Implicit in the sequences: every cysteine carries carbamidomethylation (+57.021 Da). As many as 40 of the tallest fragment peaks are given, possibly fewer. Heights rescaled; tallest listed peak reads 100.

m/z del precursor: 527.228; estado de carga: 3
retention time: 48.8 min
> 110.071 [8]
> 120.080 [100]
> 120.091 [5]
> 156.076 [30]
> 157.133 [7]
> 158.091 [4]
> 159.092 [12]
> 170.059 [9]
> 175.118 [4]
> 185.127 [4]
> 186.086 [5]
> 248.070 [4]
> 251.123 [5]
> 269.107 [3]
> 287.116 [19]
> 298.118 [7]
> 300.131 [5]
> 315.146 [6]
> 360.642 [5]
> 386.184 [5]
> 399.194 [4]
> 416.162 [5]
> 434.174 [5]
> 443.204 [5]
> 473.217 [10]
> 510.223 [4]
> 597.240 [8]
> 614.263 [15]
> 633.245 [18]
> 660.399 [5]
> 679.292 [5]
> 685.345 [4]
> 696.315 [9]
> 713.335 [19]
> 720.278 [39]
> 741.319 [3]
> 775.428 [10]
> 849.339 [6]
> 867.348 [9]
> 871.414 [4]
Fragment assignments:
156.076  y1
287.116  y2
386.184  y3
473.217  y4
633.245  y5
720.278  y6
360.642  y6^2+
867.348  y7
434.174  y7^2+
315.146  b2
443.204  b3
614.263  b5
713.335  b6
269.107  y2-18
849.339  y7-18
298.118  b2-17
597.240  b5-17
158.091  int. QG-28
186.086  int. QG
248.070  int. SC
300.131  int. QGN
399.194  int. QGNV
110.071  immonium H
120.080  immonium F
159.092  immonium W
Matches:
#1 WQQGNVFSCSVMH (0.99)
Modified residues: only the fixed ones | Elemental formula: C68H98N20O20S2 | Calculated mass: 1578.6708 Da | Intensity explained: 80% | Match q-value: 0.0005 | Neutral mass: 1578.662 Da

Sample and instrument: Origin (species): Homo sapiens. Experimental condition: material: colon biopsy tissue; clinical group: severe ulcerative colitis; treatment: none (no infliximab history). The protein sample was treated with trypsin for digestion. Peptides were fragmented with HCD and the spectra were recorded on Orbitrap Exploris 480.